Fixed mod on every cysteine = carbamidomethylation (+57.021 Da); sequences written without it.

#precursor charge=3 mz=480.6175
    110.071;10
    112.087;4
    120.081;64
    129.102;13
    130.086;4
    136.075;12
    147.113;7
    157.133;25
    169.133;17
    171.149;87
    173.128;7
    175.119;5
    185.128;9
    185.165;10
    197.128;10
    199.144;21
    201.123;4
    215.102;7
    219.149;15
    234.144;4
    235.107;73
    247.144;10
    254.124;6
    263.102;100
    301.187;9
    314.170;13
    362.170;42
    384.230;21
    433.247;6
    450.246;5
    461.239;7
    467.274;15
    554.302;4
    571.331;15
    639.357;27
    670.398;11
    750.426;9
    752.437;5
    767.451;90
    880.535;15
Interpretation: VVDFVIPVNRPGK, 99%
Modifications: none; Mass error: +0.7 ppm; Share of listed intensity explained: 85%; Cleavages seen: 9 of 12
Fragment matches:
    110.071;10 (?)
    112.087;4 (imm R-NH3)
    120.081;64 (imm F)
    129.102;13 (y1-H2O)
    130.086;4 (y1-NH3)
    136.075;12 (?)
    147.113;7 (y1)
    157.133;25 (?)
    169.133;17 (internal PV-CO)
    171.149;87 (a2)
    173.128;7 (?)
    175.119;5 (?)
    185.128;9 (?)
    185.165;10 (?)
    197.128;10 (internal PV)
    199.144;21 (b2)
    201.123;4 (?)
    215.102;7 (internal VD)
    219.149;15 (internal FV-CO)
    234.144;4 (?)
    235.107;73 (internal DF-CO)
    247.144;10 (internal FV)
    254.124;6 (?)
    263.102;100 (internal DF)
    301.187;9 (y3)
    314.170;13 (b3)
    362.170;42 (internal VDF)
    384.230;21 (y7²⁺)
    433.247;6 (a4)
    450.246;5 (?)
    461.239;7 (b4)
    467.274;15 (internal PVNR)
    554.302;4 (y5-NH3)
    571.331;15 (y5)
    639.357;27 (?)
    670.398;11 (y6)
    750.426;9 (y7-NH3)
    752.437;5 (b7-H2O)
    767.451;90 (y7)
    880.535;15 (y8)

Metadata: The peptides come from proteins digested with trypsin. Peptides were fragmented with HCD.